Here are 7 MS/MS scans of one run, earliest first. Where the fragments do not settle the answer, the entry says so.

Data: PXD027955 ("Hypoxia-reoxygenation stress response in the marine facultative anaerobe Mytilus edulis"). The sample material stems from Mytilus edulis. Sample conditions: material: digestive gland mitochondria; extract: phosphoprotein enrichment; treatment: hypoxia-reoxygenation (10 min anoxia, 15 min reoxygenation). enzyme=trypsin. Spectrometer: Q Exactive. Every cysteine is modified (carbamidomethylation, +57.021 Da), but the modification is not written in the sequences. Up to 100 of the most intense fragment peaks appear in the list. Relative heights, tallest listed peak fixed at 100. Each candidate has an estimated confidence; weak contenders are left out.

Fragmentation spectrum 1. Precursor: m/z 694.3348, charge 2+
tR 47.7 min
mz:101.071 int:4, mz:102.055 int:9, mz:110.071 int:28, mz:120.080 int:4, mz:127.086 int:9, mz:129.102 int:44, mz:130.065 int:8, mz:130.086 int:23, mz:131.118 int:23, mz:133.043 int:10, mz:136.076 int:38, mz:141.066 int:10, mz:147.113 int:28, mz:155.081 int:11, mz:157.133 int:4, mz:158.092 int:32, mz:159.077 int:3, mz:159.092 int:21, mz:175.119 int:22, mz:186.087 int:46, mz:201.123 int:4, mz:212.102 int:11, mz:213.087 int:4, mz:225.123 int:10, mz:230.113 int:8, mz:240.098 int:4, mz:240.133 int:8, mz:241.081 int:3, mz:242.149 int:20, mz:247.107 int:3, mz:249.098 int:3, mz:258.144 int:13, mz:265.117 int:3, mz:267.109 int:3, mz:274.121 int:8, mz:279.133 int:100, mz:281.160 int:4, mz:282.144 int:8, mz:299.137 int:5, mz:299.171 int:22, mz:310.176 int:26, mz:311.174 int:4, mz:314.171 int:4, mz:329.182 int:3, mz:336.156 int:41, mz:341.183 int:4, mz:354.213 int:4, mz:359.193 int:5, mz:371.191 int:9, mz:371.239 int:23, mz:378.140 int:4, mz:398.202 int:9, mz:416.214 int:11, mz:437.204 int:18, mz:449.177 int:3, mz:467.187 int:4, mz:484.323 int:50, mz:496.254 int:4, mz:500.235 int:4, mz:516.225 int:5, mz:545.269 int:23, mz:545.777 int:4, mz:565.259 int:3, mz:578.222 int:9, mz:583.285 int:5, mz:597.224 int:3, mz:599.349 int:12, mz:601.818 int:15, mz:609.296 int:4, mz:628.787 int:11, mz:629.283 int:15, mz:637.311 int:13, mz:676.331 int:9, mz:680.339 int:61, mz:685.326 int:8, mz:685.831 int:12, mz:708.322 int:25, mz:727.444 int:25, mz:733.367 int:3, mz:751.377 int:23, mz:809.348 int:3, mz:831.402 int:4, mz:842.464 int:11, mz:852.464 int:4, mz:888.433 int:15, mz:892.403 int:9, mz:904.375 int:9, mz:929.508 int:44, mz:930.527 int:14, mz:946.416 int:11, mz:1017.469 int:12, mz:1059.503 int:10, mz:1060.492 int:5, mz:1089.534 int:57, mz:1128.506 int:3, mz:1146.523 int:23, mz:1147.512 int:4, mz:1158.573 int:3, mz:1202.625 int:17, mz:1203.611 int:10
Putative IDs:
1. IQEEHAPSWYK | very high, 99%
Mods: none | Mass error: -1.3 ppm | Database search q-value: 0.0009
Annotation: 101.071 immonium Q, 102.055 immonium E, 110.071 immonium H, 129.102 y1-H2O, 130.086 y1-NH3, 136.076 immonium Y, 147.113 y1, 159.092 immonium W, 225.123 b2-NH3, 242.149 b2, 310.176 y2, 371.191 b3, 467.187 int. EEHA, 496.254 y3, 500.235 b4, 583.285 y4, 628.787 y10-H2O++, 629.283 y10-NH3++, 680.339 y5, 685.326 p-H2O++, 685.831 p-H2O++ isotope, 708.322 b6, 733.367 y6-H2O, 751.377 y6, 888.433 y7, 892.403 b8, 1017.469 y8, 1060.492 b9-H2O, 1128.506 y9-H2O, 1146.523 y9

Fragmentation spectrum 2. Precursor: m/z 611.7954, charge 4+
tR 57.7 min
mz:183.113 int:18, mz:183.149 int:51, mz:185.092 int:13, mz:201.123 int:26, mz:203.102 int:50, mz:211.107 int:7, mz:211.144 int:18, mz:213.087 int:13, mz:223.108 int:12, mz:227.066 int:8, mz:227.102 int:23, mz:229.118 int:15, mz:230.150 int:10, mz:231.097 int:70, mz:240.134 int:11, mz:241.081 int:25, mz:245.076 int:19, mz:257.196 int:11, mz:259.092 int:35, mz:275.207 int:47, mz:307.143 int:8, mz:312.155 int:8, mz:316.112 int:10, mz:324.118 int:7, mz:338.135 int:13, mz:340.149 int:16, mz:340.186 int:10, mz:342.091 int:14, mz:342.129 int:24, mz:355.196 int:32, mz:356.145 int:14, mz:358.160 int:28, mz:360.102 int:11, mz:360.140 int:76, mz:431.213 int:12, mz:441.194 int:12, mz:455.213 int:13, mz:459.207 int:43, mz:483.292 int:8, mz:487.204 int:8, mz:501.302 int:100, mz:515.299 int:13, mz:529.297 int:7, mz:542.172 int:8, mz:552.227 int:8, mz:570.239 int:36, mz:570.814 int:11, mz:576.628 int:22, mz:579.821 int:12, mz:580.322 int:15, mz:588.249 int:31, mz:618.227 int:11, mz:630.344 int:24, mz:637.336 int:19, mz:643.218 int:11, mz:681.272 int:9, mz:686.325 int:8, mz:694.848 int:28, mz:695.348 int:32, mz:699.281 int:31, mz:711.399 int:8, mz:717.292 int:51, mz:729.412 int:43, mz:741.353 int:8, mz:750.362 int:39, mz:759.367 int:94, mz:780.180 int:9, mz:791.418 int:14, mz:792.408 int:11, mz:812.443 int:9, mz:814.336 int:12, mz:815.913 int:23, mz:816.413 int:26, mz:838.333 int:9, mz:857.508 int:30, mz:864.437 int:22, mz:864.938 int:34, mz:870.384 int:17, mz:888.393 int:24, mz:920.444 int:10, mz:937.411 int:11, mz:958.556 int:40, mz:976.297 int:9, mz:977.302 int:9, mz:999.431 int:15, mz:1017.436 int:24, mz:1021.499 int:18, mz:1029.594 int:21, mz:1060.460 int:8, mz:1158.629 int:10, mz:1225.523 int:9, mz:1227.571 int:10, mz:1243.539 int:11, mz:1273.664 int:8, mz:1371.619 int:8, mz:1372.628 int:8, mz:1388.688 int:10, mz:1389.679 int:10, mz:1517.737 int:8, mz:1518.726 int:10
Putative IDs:
1. TEEVEEPIEDDEATKVEPEKK | moderate, 75%
2. none of these | very low, 25%
Annotation: 183.149 int. PI-CO, 201.123 int. EV-CO, 203.102 a2, 211.107 int. EV-H2O, 211.144 int. PI, 213.087 b2-H2O, 227.066 int. ED-H2O, 227.102 int. EP, 229.118 int. EV, 230.150 int. TK, 231.097 b2, 241.081 int. EE-H2O, 245.076 int. ED, 257.196 y2-H2O, 259.092 int. EE, 275.207 y2, 316.112 int. DEA, 338.135 int. EEP-H2O, 340.149 int. EEV-H2O, 340.186 int. EPI, 342.091 int. EDD-H2O, 342.129 b3-H2O, 355.196 int. PEK, 356.145 int. EEP, 358.160 int. EEV, 360.102 int. EDD, 360.140 b3, 431.213 a4, 441.194 b4-H2O, 455.213 int. VEEP, 459.207 b4, 483.292 y4-H2O, 487.204 int. EEVE, 501.302 y4, 515.299 y9++, 570.239 b5-H2O, 570.814 y10-H2O++, 576.628 y15+++, 579.821 y10++, 580.322 y10++ isotope, 588.249 b5, 630.344 y5, 637.336 y11++, 694.848 y12++, 695.348 y12++ isotope, 699.281 b6-H2O, 711.399 y6-H2O, 717.292 b6, 729.412 y6, 750.362 y13-H2O++, 759.367 y13++, 815.913 y14++, 816.413 y14++ isotope, 857.508 y7, 864.437 y15++, 864.938 y15++ isotope, 920.444 y16-NH3++, 958.556 y8, 1029.594 y9, 1158.629 y10, 1273.664 y11, 1388.688 y12, 1517.737 y13

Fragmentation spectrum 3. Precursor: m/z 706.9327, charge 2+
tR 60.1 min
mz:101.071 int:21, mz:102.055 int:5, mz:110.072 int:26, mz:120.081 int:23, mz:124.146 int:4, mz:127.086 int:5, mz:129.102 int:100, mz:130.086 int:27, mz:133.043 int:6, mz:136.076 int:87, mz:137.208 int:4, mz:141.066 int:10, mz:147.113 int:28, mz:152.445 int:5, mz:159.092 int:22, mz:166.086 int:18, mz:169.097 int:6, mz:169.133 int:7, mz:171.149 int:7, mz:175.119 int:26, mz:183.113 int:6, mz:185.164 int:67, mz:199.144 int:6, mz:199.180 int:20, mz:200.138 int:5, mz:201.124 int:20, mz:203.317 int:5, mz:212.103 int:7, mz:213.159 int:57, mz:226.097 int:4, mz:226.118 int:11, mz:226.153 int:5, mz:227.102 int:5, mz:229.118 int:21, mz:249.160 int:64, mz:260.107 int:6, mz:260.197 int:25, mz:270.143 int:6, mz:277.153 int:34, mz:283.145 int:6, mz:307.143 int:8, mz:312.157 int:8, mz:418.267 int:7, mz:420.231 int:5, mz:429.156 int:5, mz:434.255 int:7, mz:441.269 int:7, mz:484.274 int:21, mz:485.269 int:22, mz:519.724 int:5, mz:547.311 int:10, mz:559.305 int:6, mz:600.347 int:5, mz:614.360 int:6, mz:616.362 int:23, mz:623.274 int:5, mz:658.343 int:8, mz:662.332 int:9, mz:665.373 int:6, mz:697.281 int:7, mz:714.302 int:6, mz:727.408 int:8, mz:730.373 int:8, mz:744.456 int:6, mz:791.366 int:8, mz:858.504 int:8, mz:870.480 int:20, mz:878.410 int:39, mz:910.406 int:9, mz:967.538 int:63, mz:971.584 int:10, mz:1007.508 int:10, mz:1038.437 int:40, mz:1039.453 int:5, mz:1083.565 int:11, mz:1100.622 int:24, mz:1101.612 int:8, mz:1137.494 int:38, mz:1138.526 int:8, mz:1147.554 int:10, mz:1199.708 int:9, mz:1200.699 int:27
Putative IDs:
1. IVVELNKPATSKL selected as M+1 | very high, 99%
Mods: none | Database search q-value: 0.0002
Annotation: 102.055 immonium E, 185.164 a2, 213.159 b2, 260.197 y2, 441.269 b4, 600.347 y11++, 616.362 y6, 744.456 y7, 858.504 y8, 971.584 y9, 1100.622 y10, 1199.708 y11

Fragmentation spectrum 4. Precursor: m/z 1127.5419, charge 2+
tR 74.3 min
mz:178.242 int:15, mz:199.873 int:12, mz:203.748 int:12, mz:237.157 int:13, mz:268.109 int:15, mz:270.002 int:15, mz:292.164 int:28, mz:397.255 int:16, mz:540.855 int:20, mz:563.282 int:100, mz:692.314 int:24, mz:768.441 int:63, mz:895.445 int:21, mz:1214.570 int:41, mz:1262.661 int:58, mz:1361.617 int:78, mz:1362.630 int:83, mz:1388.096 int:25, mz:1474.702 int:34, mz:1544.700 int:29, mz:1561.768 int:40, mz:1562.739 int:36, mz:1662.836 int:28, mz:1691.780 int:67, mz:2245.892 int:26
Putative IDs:
1. GDYKVESLFTDDDKNEHLK selected as M+1 | high, 90%
Mods: none | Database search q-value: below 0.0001
Annotation: 292.164 int. YK, 397.255 y3, 563.282 b5, 692.314 b6, 768.441 y6, 895.445 y15++, 1214.570 y10, 1361.617 y11, 1362.630 y11 isotope, 1474.702 y12, 1544.700 y13-NH3, 1561.768 y13

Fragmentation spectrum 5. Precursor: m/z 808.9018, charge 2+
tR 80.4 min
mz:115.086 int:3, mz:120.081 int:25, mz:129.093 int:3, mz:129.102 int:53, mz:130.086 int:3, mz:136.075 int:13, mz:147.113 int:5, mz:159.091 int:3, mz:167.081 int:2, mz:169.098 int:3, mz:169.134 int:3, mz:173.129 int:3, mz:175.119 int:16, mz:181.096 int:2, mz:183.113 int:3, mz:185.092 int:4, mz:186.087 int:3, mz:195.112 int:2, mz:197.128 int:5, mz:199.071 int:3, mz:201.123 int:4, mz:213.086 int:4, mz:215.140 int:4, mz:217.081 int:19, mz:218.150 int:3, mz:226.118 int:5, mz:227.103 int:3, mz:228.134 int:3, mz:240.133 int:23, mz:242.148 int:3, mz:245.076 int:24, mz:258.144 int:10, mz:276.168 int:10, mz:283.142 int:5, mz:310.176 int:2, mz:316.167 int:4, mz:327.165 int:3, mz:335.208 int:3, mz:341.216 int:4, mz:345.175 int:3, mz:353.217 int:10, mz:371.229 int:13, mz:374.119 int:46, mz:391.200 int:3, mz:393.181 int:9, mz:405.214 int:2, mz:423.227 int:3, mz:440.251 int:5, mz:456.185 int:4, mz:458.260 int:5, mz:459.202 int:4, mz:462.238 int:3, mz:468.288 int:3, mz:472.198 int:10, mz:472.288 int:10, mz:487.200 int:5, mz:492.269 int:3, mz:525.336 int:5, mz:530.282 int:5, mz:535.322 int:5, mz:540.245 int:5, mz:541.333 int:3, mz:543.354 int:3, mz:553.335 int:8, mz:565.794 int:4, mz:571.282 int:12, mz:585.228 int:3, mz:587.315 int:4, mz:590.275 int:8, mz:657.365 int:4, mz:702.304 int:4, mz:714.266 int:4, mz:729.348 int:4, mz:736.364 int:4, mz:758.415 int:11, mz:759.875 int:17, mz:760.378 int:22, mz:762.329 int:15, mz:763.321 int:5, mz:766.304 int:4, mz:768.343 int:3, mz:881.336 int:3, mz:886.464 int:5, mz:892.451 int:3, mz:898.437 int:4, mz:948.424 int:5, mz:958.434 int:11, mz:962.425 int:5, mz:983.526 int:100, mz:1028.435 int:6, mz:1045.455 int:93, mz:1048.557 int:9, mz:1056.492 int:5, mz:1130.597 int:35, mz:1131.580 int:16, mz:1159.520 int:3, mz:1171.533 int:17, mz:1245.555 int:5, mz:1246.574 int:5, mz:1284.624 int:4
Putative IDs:
1. EKLSIPWGDEENAK selected as M+1 | very high, 99%
Mods: none | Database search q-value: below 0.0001
Annotation: 129.102 y1-H2O, 130.086 y1-NH3, 147.113 y1, 159.091 immonium W, 201.123 y2-NH3, 218.150 y2, 240.133 b2-H2O, 258.144 b2, 353.217 b3-H2O, 371.229 b3, 374.119 int. DEE, 440.251 b4-H2O, 456.185 int. PWGD, 458.260 b4, 553.335 b5-H2O, 585.228 int. PWGDE, 590.275 y5, 714.266 int. PWGDEE, 762.329 y7, 1028.435 y9-NH3, 1045.455 y9, 1245.555 y11, 1284.624 b11

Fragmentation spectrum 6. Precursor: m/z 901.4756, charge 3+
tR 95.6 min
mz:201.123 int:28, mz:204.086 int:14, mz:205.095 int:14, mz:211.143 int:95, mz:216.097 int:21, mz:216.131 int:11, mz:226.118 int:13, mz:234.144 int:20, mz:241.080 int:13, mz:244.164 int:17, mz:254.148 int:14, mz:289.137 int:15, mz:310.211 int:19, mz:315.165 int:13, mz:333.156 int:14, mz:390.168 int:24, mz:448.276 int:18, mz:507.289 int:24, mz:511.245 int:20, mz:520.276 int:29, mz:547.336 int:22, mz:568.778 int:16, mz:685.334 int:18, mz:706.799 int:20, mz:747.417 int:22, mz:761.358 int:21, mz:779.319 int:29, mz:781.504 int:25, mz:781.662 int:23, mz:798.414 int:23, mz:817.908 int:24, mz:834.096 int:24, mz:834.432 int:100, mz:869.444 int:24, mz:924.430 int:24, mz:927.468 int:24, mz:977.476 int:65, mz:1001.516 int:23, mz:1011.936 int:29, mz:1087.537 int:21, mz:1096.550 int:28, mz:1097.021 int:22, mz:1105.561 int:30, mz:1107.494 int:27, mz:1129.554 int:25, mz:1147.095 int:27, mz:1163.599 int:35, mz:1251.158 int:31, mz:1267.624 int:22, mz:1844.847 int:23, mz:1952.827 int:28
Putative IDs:
1. TVPLVNTVKDWDVQKDDAEVTLSK selected as M+2 | moderate, 80%
2. TVPLVN(deam)TVKDWDVQKDDAEVTLSK selected as M+1 | very low, 5%
3. none of these | very low, 15%
The extra dalton could be deamidation or an isotope peak.
Annotation (first sequence): 201.123 b2, 216.131 y2-H2O, 234.144 y2, 448.276 y4, 547.336 y5, 747.417 y7, 798.414 b14++, 834.096 y22+++, 834.432 y22+++ isotope, 977.476 y9, 1087.537 y19-NH3++, 1105.561 y10

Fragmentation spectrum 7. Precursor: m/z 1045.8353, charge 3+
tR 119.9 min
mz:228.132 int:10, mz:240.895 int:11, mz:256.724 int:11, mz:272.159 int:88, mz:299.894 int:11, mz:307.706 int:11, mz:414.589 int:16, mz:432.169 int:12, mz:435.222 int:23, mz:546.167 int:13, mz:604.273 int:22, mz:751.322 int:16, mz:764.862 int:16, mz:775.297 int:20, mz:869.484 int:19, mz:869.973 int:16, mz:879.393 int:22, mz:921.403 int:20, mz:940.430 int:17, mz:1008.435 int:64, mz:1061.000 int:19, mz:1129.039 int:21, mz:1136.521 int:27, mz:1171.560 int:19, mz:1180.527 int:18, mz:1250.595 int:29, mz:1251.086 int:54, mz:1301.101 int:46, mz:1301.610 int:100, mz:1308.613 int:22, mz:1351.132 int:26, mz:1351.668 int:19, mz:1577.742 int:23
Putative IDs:
1. SLAYVTAATHGLN(deam)EEAEQLKEQFGENER | moderate, 65%
2. none of these | very low, 35%
Annotation: 272.159 b3, 435.222 b4, 604.273 y5, 751.322 y6, 879.393 y7, 1008.435 y8, 1061.000 y18++, 1129.039 b21++, 1136.521 y9, 1251.086 y22++, 1301.610 y23++, 1351.132 y24++, 1577.742 y13